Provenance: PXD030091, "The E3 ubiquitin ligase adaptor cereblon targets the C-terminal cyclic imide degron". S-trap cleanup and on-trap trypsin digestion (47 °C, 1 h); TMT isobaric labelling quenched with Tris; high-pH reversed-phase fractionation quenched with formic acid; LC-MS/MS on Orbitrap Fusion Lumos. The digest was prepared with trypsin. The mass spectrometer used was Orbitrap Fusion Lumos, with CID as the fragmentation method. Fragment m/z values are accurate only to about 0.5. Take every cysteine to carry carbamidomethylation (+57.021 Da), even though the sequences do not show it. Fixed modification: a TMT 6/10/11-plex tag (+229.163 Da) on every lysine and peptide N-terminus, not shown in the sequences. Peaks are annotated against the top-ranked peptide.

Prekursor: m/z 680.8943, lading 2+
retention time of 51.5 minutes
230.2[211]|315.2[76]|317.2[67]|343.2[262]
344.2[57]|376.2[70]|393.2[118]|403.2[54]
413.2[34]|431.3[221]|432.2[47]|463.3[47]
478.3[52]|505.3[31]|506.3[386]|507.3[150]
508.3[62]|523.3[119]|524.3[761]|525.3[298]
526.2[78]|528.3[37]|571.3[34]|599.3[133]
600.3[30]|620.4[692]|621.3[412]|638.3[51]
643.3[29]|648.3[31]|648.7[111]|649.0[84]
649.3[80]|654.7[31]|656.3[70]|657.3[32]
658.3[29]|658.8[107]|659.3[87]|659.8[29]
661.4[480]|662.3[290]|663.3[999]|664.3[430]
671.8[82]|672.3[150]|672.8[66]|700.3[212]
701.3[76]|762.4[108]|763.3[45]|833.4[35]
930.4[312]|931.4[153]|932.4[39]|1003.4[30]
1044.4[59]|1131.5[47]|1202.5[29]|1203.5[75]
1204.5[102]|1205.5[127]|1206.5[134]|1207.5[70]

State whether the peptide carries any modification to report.
No modifications to list.

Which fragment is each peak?
376.2 y1; 463.3 y2; 661.4 y4; 762.4 y5; 833.4 y6; 930.4 y7; 317.2 b1; 431.3 b2; 528.3 b3; 599.3 b4; 700.3 b5; 643.3 y4-H2O; 413.2 b2-H2O; 403.2 a2; 571.3 a4; 671.8 parent-H2O++; 432.2 b2 isotope; 600.3 b4 isotope; 701.3 b5 isotope; 763.3 y5 isotope; 931.4 y7 isotope

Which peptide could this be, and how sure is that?
SNPATPTSK - 99%

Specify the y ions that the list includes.
y1, y2, y4, y5, y6 and y7.

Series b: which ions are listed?
b1, b2, b3, b4 and b5.

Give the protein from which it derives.
UPF0711 protein C18orf21 (C18orf21, Q32NC0, Homo sapiens), residues 126 to 134.

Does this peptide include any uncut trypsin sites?
None present.